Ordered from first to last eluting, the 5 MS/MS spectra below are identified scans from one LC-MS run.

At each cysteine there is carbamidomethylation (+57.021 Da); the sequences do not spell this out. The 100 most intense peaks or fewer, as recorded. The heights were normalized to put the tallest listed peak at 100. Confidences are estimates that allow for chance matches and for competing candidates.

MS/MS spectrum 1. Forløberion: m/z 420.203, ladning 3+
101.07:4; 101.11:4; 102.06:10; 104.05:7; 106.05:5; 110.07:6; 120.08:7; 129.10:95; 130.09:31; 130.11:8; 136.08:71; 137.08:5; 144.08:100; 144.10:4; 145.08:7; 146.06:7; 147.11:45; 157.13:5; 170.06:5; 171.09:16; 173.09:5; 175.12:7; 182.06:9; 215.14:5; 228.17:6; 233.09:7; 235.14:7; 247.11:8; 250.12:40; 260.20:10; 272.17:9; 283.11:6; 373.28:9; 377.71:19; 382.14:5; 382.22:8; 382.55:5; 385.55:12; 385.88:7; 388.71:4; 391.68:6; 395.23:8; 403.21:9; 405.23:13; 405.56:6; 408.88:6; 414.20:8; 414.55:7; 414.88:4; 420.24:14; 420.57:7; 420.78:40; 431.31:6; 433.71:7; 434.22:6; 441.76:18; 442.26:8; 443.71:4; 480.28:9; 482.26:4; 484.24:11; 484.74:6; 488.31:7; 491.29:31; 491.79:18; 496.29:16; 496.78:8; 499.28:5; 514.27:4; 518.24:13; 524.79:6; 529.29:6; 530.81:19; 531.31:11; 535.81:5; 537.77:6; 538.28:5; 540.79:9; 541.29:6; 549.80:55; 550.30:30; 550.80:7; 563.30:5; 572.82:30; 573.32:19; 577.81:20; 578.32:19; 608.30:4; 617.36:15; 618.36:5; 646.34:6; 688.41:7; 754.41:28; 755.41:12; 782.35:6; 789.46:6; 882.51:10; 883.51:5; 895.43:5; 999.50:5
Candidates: {"QYTGYKDMPR": 0.90}
Explained intensity: 13% | Organism: Bacteroides intestinalis | Order taken from the database: Q1-Y2, G4-Y5
Annotation:
136.08,imm Y
518.24,y4
484.24,y8++
272.17,y2
403.21,y3
414.20,parent-H2O+++
433.71,y7++
175.12,y1
104.05,imm M
434.22,y7++ isotope
484.74,y8++ isotope
646.34,y5
137.08,imm Y isotope
101.07,a1
101.11,imm K
Further peaks fit a co-eluting peptide: NYVKHEDLLK (3+, m/z 420.23): y1 147.11, y2 260.20, y3 373.28, y4 488.31, y6 754.41, y7 882.51

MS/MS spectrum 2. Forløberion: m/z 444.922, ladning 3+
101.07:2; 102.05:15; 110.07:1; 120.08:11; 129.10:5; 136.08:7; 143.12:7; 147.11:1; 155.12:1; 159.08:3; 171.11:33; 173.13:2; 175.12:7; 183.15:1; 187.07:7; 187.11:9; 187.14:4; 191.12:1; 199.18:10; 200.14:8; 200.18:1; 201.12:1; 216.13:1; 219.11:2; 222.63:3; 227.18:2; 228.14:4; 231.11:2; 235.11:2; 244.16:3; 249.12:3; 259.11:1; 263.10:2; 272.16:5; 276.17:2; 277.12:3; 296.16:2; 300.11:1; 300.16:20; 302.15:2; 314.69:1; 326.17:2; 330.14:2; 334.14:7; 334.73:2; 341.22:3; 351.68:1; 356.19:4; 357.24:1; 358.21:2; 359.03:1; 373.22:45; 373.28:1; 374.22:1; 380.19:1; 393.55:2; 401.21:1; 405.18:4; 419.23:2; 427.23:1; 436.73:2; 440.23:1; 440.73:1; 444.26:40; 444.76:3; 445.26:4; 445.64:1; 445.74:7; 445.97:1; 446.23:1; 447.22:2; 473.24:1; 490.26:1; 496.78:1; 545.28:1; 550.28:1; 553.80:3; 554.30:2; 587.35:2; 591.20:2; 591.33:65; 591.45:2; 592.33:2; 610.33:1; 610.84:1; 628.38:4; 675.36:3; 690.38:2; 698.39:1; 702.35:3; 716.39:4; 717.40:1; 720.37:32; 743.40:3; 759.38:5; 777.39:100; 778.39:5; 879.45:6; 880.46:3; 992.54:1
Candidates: {"LLNLYEQSKPK": 0.90}
Explained intensity: 13% | Organism: Bacteroides intestinalis | Order taken from the database: Q7-K9
Annotation:
102.05,imm E
199.18,a2
136.08,imm Y
879.45,y7
129.10,y1-H2O
716.39,y6
553.80,y9++
244.16,y2
880.46,y7 isotope
341.22,b3
227.18,b2
587.35,y5
101.07,imm Q
554.30,y9++ isotope
545.28,y9-NH3++
147.11,y1
610.33,y10++
610.84,y10++ isotope
496.78,y8++
717.40,y6 isotope
992.54,y8
698.39,y6-H2O
200.18,a2 isotope
440.23,y7++

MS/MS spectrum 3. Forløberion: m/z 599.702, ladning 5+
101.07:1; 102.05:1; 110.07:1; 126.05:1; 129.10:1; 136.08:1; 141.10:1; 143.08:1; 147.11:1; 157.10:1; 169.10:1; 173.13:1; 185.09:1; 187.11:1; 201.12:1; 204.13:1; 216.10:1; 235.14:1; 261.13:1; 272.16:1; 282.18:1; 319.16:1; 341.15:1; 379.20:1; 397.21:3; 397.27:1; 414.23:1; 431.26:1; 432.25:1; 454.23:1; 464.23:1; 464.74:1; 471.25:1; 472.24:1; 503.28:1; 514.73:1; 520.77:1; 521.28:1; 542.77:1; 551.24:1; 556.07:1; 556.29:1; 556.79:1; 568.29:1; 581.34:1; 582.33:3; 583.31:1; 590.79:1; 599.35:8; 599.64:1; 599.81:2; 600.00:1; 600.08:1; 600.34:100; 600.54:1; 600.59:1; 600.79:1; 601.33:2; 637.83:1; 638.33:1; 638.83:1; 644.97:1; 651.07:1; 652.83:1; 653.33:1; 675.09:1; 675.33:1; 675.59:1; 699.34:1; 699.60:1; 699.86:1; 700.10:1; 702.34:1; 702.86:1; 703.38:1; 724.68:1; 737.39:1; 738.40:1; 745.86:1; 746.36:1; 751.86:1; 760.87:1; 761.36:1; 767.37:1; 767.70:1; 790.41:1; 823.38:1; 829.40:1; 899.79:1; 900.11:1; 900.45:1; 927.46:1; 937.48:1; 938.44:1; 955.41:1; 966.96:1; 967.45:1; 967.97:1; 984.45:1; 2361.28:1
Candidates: {"ISPPPSVQQKPETDSEYAIHSAEEARK": 0.99}
Explained intensity: 7% | Order taken from the database: I1-S2, P4-K10, P11-D14, A22-E23, E24-R26
Annotation:
136.08,imm Y
556.29,y10++
637.83,y11++
129.10,y1-H2O
638.33,y11++ isotope
464.23,y8++
967.45,y17++ isotope
966.96,y17++
503.28,y4
102.05,imm E
173.13,a2
927.46,y8
790.41,y7
638.83,y11++ 2nd isotope
201.12,b2
746.36,y13++ isotope
556.79,y10++ isotope
745.86,y13++
110.07,imm H
520.77,y9++
147.11,y1
899.79,y24+++
521.28,y9++ isotope
702.34,y12++
644.97,y17+++
101.07,imm Q
703.38,y6

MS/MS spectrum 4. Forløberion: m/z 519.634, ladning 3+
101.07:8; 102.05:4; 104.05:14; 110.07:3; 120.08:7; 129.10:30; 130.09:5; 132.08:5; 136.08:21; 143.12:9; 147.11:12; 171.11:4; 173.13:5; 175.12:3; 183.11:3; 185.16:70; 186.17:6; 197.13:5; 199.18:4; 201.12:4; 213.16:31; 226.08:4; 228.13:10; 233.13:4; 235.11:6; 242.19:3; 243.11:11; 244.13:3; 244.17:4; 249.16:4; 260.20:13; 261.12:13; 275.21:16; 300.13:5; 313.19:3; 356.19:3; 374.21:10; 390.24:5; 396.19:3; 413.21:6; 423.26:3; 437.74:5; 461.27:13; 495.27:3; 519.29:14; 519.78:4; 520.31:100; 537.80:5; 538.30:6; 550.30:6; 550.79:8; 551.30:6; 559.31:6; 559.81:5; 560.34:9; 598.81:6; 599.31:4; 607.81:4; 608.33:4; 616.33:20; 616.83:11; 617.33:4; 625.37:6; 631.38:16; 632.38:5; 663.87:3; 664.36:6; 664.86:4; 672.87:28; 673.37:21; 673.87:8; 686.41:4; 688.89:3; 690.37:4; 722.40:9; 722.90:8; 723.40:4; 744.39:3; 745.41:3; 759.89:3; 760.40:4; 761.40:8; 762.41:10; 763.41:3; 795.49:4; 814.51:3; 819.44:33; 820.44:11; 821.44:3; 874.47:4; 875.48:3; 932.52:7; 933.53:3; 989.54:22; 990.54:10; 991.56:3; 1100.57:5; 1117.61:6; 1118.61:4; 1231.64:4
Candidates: {"IVINQGLGMAVADKK": 0.99}
Explained intensity: 62% | Order taken from the database: G8-M9
Annotation:
185.16,a2
819.44,y8
213.16,b2
129.10,y1-H2O
672.87,y13++
989.54,y10
673.37,y13++ isotope
616.33,y12++
631.38,y6
275.21,y2
104.05,imm M
461.27,y4
147.11,y1
820.44,y8 isotope
616.83,y12++ isotope
243.11,int NQ
990.54,y10 isotope
228.13,int IN
722.40,y14++
560.34,y5
143.12,int GL-CO
722.90,y14++ isotope
673.87,y13++ 2nd isotope
101.07,imm Q
550.79,y11-NH3++
932.52,y9
1117.61,y11
664.36,y13-NH3++
559.31,y11++
186.17,a2 isotope
550.30,y11-H2O++
625.37,b6
551.30,y11-NH3++ isotope
413.21,int INQG
632.38,y6 isotope
300.13,int NQG
559.81,y11++ isotope
130.09,y1-NH3
390.24,y3
1100.57,y11-NH3
171.11,int GL
1231.64,y12
607.81,y12-NH3++
664.86,y13-NH3++ isotope
1118.61,y11 isotope
617.33,y12++ 2nd isotope
423.26,b4-NH3
356.19,int INQ
244.13,int DK
821.44,y8 2nd isotope
933.53,y9 isotope
495.27,y10++
663.87,y13-H2O++

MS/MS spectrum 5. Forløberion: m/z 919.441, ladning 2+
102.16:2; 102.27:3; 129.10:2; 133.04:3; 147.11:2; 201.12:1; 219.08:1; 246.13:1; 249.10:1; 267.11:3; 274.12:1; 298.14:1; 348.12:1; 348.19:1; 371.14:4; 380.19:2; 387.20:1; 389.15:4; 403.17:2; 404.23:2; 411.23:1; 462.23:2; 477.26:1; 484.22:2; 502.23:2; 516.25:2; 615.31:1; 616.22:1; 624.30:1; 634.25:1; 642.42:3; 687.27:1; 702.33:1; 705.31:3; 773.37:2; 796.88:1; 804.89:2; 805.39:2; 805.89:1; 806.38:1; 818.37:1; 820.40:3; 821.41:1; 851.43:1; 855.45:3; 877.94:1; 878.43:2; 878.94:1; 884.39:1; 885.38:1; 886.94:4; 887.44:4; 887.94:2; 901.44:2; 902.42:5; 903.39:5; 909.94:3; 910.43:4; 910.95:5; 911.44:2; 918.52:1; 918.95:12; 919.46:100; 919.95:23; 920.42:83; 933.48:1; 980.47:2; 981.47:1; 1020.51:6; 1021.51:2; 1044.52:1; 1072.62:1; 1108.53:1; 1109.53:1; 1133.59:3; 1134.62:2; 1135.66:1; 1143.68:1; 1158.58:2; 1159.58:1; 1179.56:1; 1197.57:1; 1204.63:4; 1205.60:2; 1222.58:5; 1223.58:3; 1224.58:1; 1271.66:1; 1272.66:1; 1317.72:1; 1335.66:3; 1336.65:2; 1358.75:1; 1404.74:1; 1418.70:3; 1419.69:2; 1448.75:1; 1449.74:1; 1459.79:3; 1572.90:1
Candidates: {"TGCDSLAISIGTSHGAYK": 0.98}
Explained intensity: 9% | Order taken from the database: T1-D4, G11-Y17
Annotation:
1020.51,y10
910.43,parent-H2O++
1204.63,y12
820.40,y8
1133.59,y11
133.04,imm C(cam)
1021.51,y10 isotope
147.11,y1
129.10,y1-H2O
933.48,y9
687.27,b7-H2O
1317.72,y13
818.37,b8
1404.74,y14
634.25,b6
Further peaks fit a co-eluting peptide: EVCLLNQENIM(+15.99)DSKK (2+, m/z 918.95): b3 389.15, y4 477.26, b4 502.23, b5 615.31, y5 624.30, y7 851.43, y8 980.47, y9 1108.53, y10 1222.58, y11 1335.66, y12 1448.75

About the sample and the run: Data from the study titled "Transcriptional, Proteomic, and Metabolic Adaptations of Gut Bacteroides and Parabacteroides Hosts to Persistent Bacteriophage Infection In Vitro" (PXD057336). Peptides were generated by digestion with trypsin. Instrument and fragmentation method: Orbitrap Exploris 480, HCD.